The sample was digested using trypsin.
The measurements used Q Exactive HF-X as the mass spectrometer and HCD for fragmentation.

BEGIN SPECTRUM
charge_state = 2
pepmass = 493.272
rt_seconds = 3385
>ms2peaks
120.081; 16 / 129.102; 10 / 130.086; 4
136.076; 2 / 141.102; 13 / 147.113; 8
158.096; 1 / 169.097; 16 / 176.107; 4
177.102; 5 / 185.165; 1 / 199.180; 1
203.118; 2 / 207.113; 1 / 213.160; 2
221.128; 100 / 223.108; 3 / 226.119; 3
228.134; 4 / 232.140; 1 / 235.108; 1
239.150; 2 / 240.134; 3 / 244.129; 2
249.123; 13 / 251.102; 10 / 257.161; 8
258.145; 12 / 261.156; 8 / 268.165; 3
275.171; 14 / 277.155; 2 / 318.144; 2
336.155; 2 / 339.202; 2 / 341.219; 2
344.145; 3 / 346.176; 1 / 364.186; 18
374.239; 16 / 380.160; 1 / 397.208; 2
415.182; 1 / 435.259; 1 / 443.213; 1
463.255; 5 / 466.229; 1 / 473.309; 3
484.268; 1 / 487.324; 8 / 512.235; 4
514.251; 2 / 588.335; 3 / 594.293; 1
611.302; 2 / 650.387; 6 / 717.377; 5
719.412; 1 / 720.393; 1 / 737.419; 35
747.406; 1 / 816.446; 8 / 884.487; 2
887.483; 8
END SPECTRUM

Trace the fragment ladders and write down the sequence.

The precursor is at m/z 493.272, its charge is 2+, and its neutral mass is 984.529 Da.

Start at 19.018 (water plus a proton) and follow the y series from the C-terminus:
y1 147.113: +128.095 = K
y2 275.171: +128.058 = Q
y3 374.239: +99.068 = V
y4 487.324: +113.085 = L/I
y5 650.387: +163.063 = Y
y6 737.419: +87.032 = S
y7 884.487: +147.068 = F
Intact peptide (MH+) less the final y ion: 101.05 = T

b fragments, read from the N-terminus, starting with one proton (1.007):
b2 249.123: +248.116 = a gap that could be F + T
b3 336.155: +87.032 = S

Matched peptide: TFSYLVQK. Calculated mass: 984.528 Da. Telling L from I takes more than these masses.

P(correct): 99%
Peak labels: y1 at 147.11, y2 at 275.17, y3 at 374.24, y4 at 487.32, y5 at 650.39, y6 at 737.42, y7 at 884.49, b2 at 249.12, b3 at 336.16, y1-H2O at 129.10, y1-NH3 at 130.09, y2-H2O at 257.16, y2-NH3 at 258.15, y6-H2O at 719.41, y6-NH3 at 720.39, b3-H2O at 318.14, b5-H2O at 594.29, a2 at 221.13, p-H2O(2+) at 484.27, int. LV-CO at 185.17, int. FS-CO at 207.11, int. LV at 213.16, int. SY-CO at 223.11, int. VQ at 228.13, int. FS at 235.11, int. SY at 251.10, int. YL at 277.16, int. LVQ at 341.22, int. SYL-H2O at 346.18, int. SYL at 364.19, int. SYLV at 463.26, imm F at 120.08, imm Y at 136.08